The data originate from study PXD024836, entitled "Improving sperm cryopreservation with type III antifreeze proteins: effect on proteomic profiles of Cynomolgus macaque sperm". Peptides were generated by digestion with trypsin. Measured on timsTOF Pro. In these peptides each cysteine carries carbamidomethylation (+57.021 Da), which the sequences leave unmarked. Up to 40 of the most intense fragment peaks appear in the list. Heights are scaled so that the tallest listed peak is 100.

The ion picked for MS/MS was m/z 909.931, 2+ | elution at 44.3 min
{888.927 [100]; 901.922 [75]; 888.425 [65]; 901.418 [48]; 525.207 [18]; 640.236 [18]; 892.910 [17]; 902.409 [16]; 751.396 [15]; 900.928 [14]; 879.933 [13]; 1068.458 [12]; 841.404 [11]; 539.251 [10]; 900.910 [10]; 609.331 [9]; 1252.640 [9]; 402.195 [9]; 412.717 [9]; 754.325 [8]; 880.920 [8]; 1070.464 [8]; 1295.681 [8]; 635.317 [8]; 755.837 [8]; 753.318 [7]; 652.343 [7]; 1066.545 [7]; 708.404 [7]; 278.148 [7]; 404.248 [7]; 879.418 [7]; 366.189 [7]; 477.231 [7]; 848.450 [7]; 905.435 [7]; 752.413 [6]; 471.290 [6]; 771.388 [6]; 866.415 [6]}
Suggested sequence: HTK[+43.0058]EIVSDLIDSCMK (fair)
Annotated peaks:
278.148 y2
402.195 int(TK[+43.0058]E)
477.231 b8 2+
525.207 y4
539.251 b4
635.317 b5-NH3
640.236 y5
652.343 b5
751.396 b6
753.318 y6
841.404 y14 2+
866.415 y7
900.928 parent-H2O 2+
901.418 parent-NH3 2+
901.922 parent-NH3 2+ iso1
1066.545 b9
1068.458 y9